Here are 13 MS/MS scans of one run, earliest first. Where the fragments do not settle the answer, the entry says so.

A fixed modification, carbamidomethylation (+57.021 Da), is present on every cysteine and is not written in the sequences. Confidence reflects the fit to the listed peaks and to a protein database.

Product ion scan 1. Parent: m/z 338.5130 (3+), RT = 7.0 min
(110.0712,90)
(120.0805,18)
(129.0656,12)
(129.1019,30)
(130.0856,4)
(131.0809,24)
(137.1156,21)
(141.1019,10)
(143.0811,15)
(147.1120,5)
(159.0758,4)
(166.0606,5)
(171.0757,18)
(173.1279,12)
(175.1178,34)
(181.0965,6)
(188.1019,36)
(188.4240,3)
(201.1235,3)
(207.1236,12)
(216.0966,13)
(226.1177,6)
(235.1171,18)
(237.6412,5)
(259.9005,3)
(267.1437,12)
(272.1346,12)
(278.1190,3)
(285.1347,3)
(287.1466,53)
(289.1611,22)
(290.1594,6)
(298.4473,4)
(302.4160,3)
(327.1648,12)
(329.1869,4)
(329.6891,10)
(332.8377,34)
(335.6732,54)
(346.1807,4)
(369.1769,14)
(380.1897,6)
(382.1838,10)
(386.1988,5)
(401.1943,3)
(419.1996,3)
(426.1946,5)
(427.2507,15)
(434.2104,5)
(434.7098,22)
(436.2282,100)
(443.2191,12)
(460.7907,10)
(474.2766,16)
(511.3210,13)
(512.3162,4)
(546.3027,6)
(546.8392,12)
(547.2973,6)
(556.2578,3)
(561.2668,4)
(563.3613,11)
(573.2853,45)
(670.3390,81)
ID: KNTPHFNR (secure)
Peaks accounted for: 436.2282 is y3; 110.0712 is imm. H; 670.3390 is y5; 335.6732 is y5^2; 287.1466 is y4^2; 573.2853 is y4; 188.1019 is internal NT-28; 332.8377 is precursor-17^3; 175.1178 is y1; 434.7098 is y7-17^2; 289.1611 is y2; 235.1171 is internal PH; 120.0805 is imm. F; 216.0966 is internal NT; 443.2191 is y7^2; 207.1236 is internal PH-28; 272.1346 is y2-17; 327.1648 is b3-17; 382.1838 is internal PHF; 226.1177 is b2-17; 434.2104 is y7-18^2; 386.1988 is y6^2; 419.1996 is y3-17; 285.1347 is internal HF; 556.2578 is y4-17

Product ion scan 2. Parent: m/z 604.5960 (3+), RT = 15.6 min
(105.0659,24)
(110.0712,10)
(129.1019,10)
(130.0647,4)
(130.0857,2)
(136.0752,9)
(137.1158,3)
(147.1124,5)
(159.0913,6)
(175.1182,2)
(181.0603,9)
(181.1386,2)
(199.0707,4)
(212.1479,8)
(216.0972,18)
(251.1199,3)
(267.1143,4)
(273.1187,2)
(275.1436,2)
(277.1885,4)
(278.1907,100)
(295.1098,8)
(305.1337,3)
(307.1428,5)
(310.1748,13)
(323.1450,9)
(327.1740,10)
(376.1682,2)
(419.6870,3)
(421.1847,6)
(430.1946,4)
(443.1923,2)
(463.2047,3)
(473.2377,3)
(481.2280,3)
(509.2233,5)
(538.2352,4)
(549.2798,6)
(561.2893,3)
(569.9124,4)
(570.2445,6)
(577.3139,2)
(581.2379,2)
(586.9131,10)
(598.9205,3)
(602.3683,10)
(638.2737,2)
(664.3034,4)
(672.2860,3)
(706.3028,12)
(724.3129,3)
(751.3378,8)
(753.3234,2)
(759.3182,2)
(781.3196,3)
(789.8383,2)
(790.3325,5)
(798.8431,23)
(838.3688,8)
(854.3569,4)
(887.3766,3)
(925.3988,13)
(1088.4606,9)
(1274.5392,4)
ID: SQGQHWYSSSDKNCK (secure)
Peaks accounted for: 798.8431 is y13^2; 216.0972 is b2; 925.3988 is y8; 706.3028 is y11^2; 110.0712 is imm. H; 129.1019 is y1-18; 136.0752 is imm. Y; 1088.4606 is y9; 323.1450 is internal GQH; 751.3378 is y6; 838.3688 is y7; 421.1847 is y3; 549.2798 is y4; 159.0913 is imm. W; 509.2233 is internal GQHW; 307.1428 is y2; 790.3325 is y13-17^2; 147.1124 is y1; 199.0707 is b2-17; 664.3034 is y5; 1274.5392 is y10; 854.3569 is y14-17^2; 538.2352 is b5; 463.2047 is y8^2; 598.9205 is precursor-17^3; 887.3766 is b7; 419.6870 is y7^2; 724.3129 is b6; 376.1682 is y6^2; 753.3234 is b13^2; 789.8383 is y13-18^2; 130.0857 is y1-17; 275.1436 is y4^2; 273.1187 is b3

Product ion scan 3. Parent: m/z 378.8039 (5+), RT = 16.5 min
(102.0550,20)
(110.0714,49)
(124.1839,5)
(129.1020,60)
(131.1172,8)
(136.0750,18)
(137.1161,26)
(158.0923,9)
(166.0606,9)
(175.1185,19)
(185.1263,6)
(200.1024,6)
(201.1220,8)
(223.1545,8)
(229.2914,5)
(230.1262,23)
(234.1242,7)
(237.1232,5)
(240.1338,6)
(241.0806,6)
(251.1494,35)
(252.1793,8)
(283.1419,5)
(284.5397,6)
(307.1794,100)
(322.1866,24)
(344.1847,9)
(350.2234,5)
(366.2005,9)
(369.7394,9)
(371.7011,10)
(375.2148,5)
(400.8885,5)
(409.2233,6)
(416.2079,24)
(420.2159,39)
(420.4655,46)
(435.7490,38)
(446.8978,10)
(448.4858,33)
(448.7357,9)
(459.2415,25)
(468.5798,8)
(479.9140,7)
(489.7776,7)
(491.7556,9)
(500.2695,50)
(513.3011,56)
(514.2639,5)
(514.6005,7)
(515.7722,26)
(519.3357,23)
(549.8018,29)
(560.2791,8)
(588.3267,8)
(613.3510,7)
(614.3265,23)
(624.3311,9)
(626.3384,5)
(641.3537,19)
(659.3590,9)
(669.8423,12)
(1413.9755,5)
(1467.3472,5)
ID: VLHNAQEVEKEPGQRR (secure)
Peaks accounted for: 307.1794 is y5^2; 500.2695 is y8^2; 110.0714 is imm. H; 435.7490 is y7^2; 549.8018 is y9^2; 614.3265 is y10^2; 102.0550 is imm. E; 175.1185 is y1; 669.8423 is y11-17^2; 371.7011 is y6^2; 491.7556 is y8-17^2; 158.0923 is y1-17; 514.6005 is y13^3 M+1; 613.3510 is y5; 283.1419 is internal PGQ; 514.2639 is y13^3

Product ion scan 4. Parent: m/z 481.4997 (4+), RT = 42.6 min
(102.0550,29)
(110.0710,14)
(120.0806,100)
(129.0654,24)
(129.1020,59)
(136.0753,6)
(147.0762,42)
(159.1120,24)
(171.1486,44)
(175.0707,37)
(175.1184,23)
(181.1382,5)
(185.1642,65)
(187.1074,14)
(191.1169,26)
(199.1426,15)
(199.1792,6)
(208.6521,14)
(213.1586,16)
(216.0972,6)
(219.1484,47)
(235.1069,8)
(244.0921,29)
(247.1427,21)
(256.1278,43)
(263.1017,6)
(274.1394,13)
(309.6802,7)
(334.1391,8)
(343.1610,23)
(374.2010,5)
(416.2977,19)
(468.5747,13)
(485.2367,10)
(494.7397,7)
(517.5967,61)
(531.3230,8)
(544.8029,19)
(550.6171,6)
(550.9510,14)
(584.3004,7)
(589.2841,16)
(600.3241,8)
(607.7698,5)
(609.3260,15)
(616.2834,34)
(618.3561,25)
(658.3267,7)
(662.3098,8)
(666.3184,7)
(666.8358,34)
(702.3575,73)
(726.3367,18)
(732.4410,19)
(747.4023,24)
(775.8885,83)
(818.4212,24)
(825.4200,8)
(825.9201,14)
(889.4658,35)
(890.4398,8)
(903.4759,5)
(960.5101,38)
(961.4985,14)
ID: SSVVFADEKAAAESDLKR (secure)
Peaks accounted for: 120.0806 is imm. F; 775.8885 is y14^2; 702.3575 is y13^2; 517.5967 is y14^3; 219.1484 is internal VF-28; 171.1486 is internal VV-28; 256.1278 is b3-18; 147.0762 is a2; 960.5101 is y9; 175.0707 is b2; 889.4658 is y8; 666.8358 is y12^2; 102.0550 is imm. E; 618.3561 is y5; 747.4023 is y6; 159.1120 is internal SV-28; 818.4212 is y7; 343.1610 is internal AAAE; 175.1184 is y1; 247.1427 is internal VF; 544.8029 is y10^2; 416.2977 is y3; 199.1426 is internal VV; 609.3260 is y11^2; 208.6521 is y3^2; 825.9201 is y15^2 M+1; 187.1074 is internal SV; 468.5747 is y13^3; 274.1394 is b3; 334.1391 is internal FAD; 825.4200 is y15^2; 531.3230 is y4; 600.3241 is y11-18^2; 309.6802 is y5^2; 658.3267 is y12-17^2; 550.6171 is y15^3; 374.2010 is y6^2

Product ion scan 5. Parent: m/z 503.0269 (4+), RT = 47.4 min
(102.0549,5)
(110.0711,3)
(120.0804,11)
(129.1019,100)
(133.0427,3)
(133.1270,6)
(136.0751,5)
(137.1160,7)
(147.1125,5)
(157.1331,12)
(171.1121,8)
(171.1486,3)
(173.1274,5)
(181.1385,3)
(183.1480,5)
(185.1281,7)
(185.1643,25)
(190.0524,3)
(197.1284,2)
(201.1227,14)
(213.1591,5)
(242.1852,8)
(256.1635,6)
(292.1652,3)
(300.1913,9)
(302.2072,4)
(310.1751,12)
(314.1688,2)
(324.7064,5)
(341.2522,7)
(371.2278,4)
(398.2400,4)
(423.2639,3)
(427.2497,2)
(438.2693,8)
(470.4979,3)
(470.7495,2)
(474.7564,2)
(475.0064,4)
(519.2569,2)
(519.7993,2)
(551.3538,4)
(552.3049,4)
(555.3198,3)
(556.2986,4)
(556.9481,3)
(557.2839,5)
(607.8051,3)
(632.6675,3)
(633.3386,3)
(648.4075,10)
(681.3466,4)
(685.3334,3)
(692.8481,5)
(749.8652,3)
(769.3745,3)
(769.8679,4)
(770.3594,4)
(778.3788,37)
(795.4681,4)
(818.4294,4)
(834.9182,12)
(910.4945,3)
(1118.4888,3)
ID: IKVIGNCDAKDFPIKYK (secure)
Peaks accounted for: 129.1019 is y1-18; 778.3788 is y13^2; 310.1751 is y2; 834.9182 is y14^2; 120.0804 is imm. F; 648.4075 is y5; 242.1852 is b2; 438.2693 is y3; 341.2522 is b3; 692.8481 is y11^2; 136.0751 is imm. Y; 147.1125 is y1; 324.7064 is y5^2; 475.0064 is y16^4 M+1; 551.3538 is y4; 398.2400 is y6^2; 795.4681 is y6; 769.8679 is y13-17^2; 681.3466 is b12^2; 632.6675 is y16^3; 749.8652 is y12^2; 607.8051 is b11^2; 910.4945 is y7; 555.3198 is y9^2; 769.3745 is y13-18^2; 292.1652 is y2-18; 133.0427 is imm. C(cam); 556.9481 is y14^3; 519.2569 is y13^3; 474.7564 is y16^4; 519.7993 is y8^2

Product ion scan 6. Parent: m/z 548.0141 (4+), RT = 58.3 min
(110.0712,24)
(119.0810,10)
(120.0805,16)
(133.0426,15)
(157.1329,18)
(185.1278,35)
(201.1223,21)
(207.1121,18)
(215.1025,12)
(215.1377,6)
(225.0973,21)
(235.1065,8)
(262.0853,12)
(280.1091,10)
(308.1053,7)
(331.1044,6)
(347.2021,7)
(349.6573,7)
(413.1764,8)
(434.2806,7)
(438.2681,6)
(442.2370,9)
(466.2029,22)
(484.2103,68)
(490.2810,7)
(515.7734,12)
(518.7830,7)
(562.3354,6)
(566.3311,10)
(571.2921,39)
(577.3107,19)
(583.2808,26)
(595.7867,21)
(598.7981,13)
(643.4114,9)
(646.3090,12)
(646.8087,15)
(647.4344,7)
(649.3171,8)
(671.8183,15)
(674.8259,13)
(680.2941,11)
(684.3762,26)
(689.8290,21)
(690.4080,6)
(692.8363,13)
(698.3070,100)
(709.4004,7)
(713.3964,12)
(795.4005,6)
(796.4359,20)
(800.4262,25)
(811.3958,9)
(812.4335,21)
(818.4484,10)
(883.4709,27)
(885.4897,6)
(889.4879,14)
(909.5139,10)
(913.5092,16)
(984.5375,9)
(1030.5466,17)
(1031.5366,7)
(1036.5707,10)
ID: HSTSAVDLSTCFAQISHTAR (secure)
Peaks accounted for: 698.3070 is b7; 484.2103 is b5; 571.2921 is y5; 883.4709 is y8; 583.2808 is b6; 684.3762 is y6; 110.0712 is imm. H; 466.2029 is b5-18; 201.1223 is internal LS; 812.4335 is y7; 595.7867 is y10^2; 225.0973 is b2; 689.8290 is y12^2; 1030.5466 is y9; 120.0805 is imm. F; 133.0426 is imm. C(cam); 646.8087 is y11^2 M+1; 515.7734 is y9^2; 215.1025 is internal VD; 262.0853 is internal TC; 646.3090 is y11^2; 680.2941 is b7-18; 280.1091 is internal CF-28; 811.3958 is b8; 442.2370 is y8^2; 413.1764 is b4; 347.2021 is y3; 308.1053 is internal CF; 349.6573 is b7^2; 795.4005 is y7-17

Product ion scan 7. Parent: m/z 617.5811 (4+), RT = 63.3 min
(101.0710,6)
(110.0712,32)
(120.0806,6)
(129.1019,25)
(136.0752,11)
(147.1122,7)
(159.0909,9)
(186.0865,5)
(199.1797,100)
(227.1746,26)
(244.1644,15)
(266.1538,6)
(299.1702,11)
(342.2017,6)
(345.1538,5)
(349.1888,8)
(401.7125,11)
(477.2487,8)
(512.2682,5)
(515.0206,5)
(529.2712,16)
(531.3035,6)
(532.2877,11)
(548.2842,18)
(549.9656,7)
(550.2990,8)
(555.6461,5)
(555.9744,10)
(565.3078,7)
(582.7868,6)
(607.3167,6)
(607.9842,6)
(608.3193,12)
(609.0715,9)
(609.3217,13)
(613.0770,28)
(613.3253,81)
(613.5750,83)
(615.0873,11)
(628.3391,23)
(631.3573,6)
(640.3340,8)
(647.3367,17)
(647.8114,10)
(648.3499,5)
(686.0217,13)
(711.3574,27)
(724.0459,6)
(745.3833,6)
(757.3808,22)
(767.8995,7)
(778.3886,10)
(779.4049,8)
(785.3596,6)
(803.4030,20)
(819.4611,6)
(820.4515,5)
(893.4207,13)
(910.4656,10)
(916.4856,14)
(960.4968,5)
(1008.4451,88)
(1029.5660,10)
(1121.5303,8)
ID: QGLLHVGDIIKEVNGHEVGNNPK (secure)
Peaks accounted for: 199.1797 is internal LL-28; 613.5750 is precursor-17^4 M+1; 613.3253 is precursor-17^4; 110.0712 is imm. H; 613.0770 is precursor-18^4; 711.3574 is y13^2; 227.1746 is internal LL; 129.1019 is y1-18; 628.3391 is y6; 757.3808 is y7; 803.4030 is b8-17; 529.2712 is y5; 244.1644 is y2; 916.4856 is b9-17; 686.0217 is y19^3; 532.2877 is b5-17; 401.7125 is b8-18^2; 299.1702 is b3; 910.4656 is y17^2; 1029.5660 is b10-17; 550.2990 is y15^3 M+1; 640.3340 is y18^3; 549.9656 is y15^3; 767.8995 is y14^2; 147.1122 is y1; 582.7868 is y11^2; 631.3573 is b6-17; 342.2017 is internal DII; 607.3167 is y17^3; 531.3035 is b5-18; 101.0710 is a1; 266.1538 is b5-18^2; 512.2682 is y14^3; 186.0865 is b2

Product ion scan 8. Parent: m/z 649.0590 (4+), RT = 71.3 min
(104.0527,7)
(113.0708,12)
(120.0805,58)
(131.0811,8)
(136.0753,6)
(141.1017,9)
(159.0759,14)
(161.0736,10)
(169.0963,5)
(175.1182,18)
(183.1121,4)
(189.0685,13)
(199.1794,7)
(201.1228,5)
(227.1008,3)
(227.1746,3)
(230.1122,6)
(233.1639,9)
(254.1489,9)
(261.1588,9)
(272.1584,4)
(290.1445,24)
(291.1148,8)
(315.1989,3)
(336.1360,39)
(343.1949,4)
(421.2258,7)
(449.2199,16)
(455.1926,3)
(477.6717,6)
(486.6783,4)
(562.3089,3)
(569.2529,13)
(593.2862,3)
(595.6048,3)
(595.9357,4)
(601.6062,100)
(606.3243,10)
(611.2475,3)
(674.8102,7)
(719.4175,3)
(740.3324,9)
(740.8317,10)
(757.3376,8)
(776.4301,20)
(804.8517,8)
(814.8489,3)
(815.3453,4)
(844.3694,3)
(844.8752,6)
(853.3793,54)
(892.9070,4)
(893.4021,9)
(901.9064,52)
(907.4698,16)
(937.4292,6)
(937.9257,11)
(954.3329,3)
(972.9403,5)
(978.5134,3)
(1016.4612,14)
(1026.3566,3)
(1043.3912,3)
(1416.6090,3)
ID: GMFLISAAPPEMYEVHTASRDDR (secure)
Peaks accounted for: 601.6062 is y15^3; 120.0805 is imm. F; 853.3793 is y14^2; 901.9064 is y15^2; 336.1360 is b3; 290.1445 is y2; 175.1182 is y1; 449.2199 is b4; 159.0759 is internal SA; 1016.4612 is y18^2; 569.2529 is y14^3; 189.0685 is b2; 937.9257 is y16^2 M+1; 161.0736 is a2; 740.8317 is y12^2 M+1; 740.3324 is y12^2; 233.1639 is internal FL-28; 254.1489 is internal ISA-18; 141.1017 is internal AP-28; 893.4021 is y15-17^2; 261.1588 is internal FL; 131.0811 is internal SA-28; 804.8517 is y13^2; 421.2258 is a4; 104.0527 is imm. M; 674.8102 is y11^2; 199.1794 is internal LI-28; 136.0753 is imm. Y; 230.1122 is internal SAA; 937.4292 is y16^2; 844.8752 is y14-17^2; 972.9403 is y17^2; 169.0963 is internal AP; 201.1228 is internal IS; 183.1121 is internal IS-18; 892.9070 is y15-18^2; 272.1584 is internal ISA; 343.1949 is internal ISAA; 844.3694 is y14-18^2; 227.1008 is internal PE; 455.1926 is internal PPEM; 227.1746 is internal LI; 562.3089 is b5; 593.2862 is y10^2

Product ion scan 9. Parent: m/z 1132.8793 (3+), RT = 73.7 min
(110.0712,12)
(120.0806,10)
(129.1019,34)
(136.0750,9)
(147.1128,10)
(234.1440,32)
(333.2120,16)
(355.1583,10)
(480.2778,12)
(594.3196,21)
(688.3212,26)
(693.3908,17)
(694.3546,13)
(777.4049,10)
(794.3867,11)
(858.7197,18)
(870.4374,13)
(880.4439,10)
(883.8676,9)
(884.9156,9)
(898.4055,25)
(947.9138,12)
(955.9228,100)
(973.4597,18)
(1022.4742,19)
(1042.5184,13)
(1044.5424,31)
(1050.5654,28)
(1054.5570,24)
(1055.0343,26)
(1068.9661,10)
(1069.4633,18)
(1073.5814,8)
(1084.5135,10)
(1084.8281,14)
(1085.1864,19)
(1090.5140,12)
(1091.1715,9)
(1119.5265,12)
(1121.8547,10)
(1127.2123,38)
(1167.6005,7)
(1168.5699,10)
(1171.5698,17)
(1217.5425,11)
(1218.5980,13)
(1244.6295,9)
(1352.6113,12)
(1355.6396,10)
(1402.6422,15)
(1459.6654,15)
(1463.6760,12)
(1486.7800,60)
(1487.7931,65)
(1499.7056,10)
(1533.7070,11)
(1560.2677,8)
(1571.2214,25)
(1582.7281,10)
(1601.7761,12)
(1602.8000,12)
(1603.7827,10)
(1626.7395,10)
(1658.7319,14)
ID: KQGSATDNVCHLFAEHDPEQPASAIVNFVSK (probable)
Peaks accounted for: 955.9228 is b17^2; 1487.7931 is y14 M+1; 1486.7800 is y14; 1127.2123 is precursor-17^3; 129.1019 is y1-18; 234.1440 is y2; 688.3212 is b7; 898.4055 is b16^2; 594.3196 is y5; 1069.4633 is b19^2 M+1; 693.3908 is y6; 333.2120 is y3; 1658.7319 is b15; 480.2778 is y4; 1601.7761 is y15; 110.0712 is imm. H; 1352.6113 is b25^2; 1533.7070 is y28-17^2; 1068.9661 is b19^2; 355.1583 is internal PEQ; 120.0806 is b2-18^2; 1168.5699 is y21^2; 147.1128 is y1

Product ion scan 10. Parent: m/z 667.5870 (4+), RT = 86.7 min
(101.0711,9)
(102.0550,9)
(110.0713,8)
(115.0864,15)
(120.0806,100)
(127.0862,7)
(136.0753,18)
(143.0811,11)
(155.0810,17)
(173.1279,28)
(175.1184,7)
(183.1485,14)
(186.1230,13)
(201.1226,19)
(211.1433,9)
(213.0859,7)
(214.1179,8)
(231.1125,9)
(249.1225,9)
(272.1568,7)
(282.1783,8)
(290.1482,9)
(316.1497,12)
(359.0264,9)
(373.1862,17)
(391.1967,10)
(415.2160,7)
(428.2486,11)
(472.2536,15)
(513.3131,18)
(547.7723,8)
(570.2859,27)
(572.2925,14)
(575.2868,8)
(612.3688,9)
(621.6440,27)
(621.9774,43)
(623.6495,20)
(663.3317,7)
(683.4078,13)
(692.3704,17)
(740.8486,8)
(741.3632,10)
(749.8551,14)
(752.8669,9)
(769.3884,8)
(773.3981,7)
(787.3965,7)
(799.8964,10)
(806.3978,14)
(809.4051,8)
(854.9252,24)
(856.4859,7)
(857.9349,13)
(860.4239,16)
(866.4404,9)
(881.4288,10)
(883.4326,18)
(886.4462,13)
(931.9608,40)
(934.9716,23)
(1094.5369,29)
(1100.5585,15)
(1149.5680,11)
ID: AAFTVSLDPGPLEQFPHSMEPQLR (secure)
Peaks accounted for: 120.0806 is imm. F; 621.9774 is y16^3 M+1; 931.9608 is y16^2; 1094.5369 is y9; 173.1279 is internal TV-28; 621.6440 is y16^3; 570.2859 is y14^3; 854.9252 is y14^2; 201.1226 is internal TV; 513.3131 is y4; 883.4326 is y15^2; 155.0810 is internal PG; 373.1862 is b4-18; 860.4239 is y7; 472.2536 is b5-18; 115.0864 is a2; 749.8551 is y12^2; 183.1485 is internal PL-28; 806.3978 is y13^2; 316.1497 is internal SLD; 143.0811 is b2; 391.1967 is b4; 231.1125 is internal FT-18; 290.1482 is b3; 101.0711 is imm. Q; 211.1433 is internal PL; 102.0550 is imm. E; 249.1225 is internal FT; 110.0713 is imm. H; 547.7723 is y9^2; 740.8486 is y12-18^2; 127.0862 is internal PG-28; 773.3981 is y6; 175.1184 is y1; 663.3317 is precursor-17^4; 415.2160 is internal VSLD; 787.3965 is b8-18; 213.0859 is internal DP

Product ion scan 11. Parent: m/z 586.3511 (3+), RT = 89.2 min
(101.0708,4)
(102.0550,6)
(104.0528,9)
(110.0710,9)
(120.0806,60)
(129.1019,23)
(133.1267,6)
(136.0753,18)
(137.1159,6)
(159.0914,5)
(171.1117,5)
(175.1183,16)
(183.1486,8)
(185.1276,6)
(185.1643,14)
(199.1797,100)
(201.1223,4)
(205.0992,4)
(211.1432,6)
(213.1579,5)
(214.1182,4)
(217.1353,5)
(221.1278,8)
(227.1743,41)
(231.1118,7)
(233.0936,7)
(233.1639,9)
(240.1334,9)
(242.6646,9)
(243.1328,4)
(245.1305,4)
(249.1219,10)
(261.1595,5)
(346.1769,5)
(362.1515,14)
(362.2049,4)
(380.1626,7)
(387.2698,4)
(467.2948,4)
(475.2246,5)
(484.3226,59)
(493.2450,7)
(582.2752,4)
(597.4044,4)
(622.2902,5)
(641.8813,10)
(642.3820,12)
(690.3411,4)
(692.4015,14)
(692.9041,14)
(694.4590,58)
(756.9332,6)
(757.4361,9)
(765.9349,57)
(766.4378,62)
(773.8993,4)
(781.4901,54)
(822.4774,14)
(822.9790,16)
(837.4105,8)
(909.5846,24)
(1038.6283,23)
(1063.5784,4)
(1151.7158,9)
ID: LLFTMLEKSPLPIVR (secure)
Peaks accounted for: 199.1797 is a2; 766.4378 is y13^2 M+1; 120.0806 is imm. F; 484.3226 is y4; 694.4590 is y6; 765.9349 is y13^2; 781.4901 is y7; 227.1743 is b2; 909.5846 is y8; 1038.6283 is y9; 822.9790 is y14^2 M+1; 175.1183 is y1; 362.1515 is internal FTM-18; 822.4774 is y14^2; 185.1643 is internal IV-28; 692.9041 is y12^2 M+1; 692.4015 is y12^2; 642.3820 is y11^2 M+1; 249.1219 is internal FT; 641.8813 is y11^2; 242.6646 is y4^2; 757.4361 is y13-18^2 M+1; 104.0528 is imm. M; 233.1639 is internal LF-28; 1151.7158 is y10; 183.1486 is internal PL-28; 221.1278 is internal FT-28; 380.1626 is internal FTM; 231.1118 is internal FT-18; 233.0936 is internal TM; 493.2450 is internal LFTM; 211.1432 is internal PL; 102.0550 is imm. E; 756.9332 is y13-18^2; 213.1579 is internal IV; 261.1595 is internal LF; 217.1353 is internal ML-28; 346.1769 is internal TML; 245.1305 is internal ML; 597.4044 is y5; 387.2698 is y3; 1063.5784 is b9; 205.0992 is internal TM-28; 362.2049 is internal LFT; 467.2948 is y4-17; 243.1328 is internal LE

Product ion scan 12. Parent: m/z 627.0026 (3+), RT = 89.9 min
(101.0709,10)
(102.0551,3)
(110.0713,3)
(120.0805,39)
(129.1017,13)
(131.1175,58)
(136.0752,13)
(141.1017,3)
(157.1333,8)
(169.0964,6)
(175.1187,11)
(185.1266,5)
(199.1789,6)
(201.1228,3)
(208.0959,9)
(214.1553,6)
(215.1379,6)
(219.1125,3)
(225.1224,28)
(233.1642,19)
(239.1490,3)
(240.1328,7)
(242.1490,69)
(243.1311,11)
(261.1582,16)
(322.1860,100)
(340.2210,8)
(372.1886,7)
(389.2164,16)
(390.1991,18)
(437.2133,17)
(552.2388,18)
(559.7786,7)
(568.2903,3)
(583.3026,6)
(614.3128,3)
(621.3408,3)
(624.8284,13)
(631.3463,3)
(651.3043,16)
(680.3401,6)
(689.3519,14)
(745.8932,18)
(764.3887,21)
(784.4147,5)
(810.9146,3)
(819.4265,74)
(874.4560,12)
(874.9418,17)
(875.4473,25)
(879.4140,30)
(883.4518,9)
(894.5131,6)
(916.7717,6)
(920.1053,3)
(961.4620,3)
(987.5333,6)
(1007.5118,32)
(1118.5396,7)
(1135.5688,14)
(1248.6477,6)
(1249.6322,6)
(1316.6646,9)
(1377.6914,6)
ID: LQFLELQKDLVDDFR (secure)
Peaks accounted for: 322.1860 is y2; 819.4265 is y13^2; 242.1490 is b2; 120.0805 is imm. F; 1007.5118 is y8; 879.4140 is y7; 225.1224 is b2-17; 875.4473 is y14-17^2 M+1; 764.3887 is y6; 233.1642 is internal FL-28; 745.8932 is y12^2; 390.1991 is internal FLE; 552.2388 is y4; 437.2133 is y3; 874.9418 is y14-17^2; 651.3043 is y5; 261.1582 is internal FL; 389.2164 is b3; 689.3519 is y11^2; 1135.5688 is y9; 624.8284 is y10^2; 874.4560 is y14-18^2; 243.1311 is internal LE; 175.1187 is y1; 101.0709 is imm. Q; 883.4518 is y14^2; 372.1886 is b3-17; 1118.5396 is y9-17; 559.7786 is y9-17^2; 680.3401 is y11-18^2; 214.1553 is a2; 1377.6914 is y11; 1248.6477 is y10; 215.1379 is internal LE-28; 568.2903 is y9^2; 102.0551 is imm. E; 614.3128 is b5-17; 631.3463 is b5; 219.1125 is y3^2; 810.9146 is y13-17^2

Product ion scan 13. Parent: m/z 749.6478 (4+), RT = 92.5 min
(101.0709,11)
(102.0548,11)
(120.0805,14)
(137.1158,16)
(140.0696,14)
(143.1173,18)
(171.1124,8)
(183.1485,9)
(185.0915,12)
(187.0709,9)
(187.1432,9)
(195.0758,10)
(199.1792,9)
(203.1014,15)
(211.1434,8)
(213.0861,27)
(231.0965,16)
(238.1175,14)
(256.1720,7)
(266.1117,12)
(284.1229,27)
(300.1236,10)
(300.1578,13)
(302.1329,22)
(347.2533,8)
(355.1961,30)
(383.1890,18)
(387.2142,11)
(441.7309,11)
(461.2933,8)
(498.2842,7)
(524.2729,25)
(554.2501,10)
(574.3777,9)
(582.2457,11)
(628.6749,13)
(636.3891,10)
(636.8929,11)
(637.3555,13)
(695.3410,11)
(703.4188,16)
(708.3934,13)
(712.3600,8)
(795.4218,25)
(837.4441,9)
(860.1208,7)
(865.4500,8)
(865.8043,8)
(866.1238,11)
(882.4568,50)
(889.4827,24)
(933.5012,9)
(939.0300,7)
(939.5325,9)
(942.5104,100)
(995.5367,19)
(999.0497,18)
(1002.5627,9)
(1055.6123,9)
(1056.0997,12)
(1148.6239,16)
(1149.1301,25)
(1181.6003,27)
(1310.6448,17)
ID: ETAVNGQGELIPLKNIEGELSSAIHM[Oxidation]TK (uncertain)
Peaks accounted for: 942.5104 is y17^2; 213.0861 is b2-18; 284.1229 is b3-18; 1149.1301 is y21^2 M+1; 302.1329 is b3; 383.1890 is b4-18; 999.0497 is y18^2; 231.0965 is b2; 1148.6239 is y21^2; 203.1014 is a2; 300.1578 is internal GEL; 628.6749 is y17^3; 101.0709 is imm. Q; 102.0548 is a1; 554.2501 is b6-18; 939.5325 is y9-64; 933.5012 is y17-18^2; 1055.6123 is y19^2; 837.4441 is y15^2; 865.8043 is y24^3

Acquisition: organism=Homo sapiens. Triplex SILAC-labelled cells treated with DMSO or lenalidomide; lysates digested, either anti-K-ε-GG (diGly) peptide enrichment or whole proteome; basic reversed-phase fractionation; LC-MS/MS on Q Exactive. Sample details: extract: whole proteome; method: triplex SILAC (light/medium/heavy), basic reversed-phase fractionation, Q Exactive; silac mix: light lenalidomide 1 uM, medium lenalidomide 10 uM, heavy DMSO; fraction: 15. The protease used was trypsin. Fragmentation used: HCD.